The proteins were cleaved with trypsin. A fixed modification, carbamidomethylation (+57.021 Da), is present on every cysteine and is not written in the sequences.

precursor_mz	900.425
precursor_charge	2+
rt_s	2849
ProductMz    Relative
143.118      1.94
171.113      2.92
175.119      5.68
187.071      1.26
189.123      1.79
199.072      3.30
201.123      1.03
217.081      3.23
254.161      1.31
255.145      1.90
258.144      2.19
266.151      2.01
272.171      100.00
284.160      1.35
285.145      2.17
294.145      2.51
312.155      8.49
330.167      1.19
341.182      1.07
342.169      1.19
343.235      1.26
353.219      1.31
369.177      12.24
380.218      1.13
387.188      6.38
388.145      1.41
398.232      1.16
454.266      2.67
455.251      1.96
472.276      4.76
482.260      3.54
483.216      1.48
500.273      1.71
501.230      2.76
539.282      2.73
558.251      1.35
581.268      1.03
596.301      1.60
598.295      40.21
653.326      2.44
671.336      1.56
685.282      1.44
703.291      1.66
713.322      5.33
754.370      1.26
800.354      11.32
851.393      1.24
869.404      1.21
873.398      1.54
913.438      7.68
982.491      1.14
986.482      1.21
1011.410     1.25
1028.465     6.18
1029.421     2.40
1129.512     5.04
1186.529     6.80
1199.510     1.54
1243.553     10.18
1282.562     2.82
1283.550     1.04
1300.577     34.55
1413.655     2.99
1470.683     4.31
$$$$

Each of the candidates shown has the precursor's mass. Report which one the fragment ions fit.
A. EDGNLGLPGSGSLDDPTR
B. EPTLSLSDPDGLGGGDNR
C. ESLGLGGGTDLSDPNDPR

It is C, ESLGLGGGTDLSDPNDPR. Totals of matched b and y ions: 1 for A, 1 for B and 18 for C.

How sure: confident
Peak identities:
y2	272.171
y5	598.295
y13	1300.577
b4-18	369.177
y7	800.354
y12	1243.553
b3-18	312.155
y8	913.438
y11	1186.529
b4	387.188
y9	1028.465
y1	175.119
y6	713.322
y10	1129.512
a5	472.276
y15	1470.683
b5-18	482.260
b2-18	199.072
b2	217.081
b15	1413.655
internal-LG	171.113
y13-18	1282.562
b6-18	539.282
b8-18	653.326
internal-SLG	258.144
internal-LG-28	143.118
y2-17	255.145
b5	500.273
b7-18	596.301
b8	671.336
y2-18	254.161
b9-18	754.370
b10-18	869.404
b3	330.167
b11-18	982.491
y13-17	1283.550
internal-SL	201.123
y5-17	581.268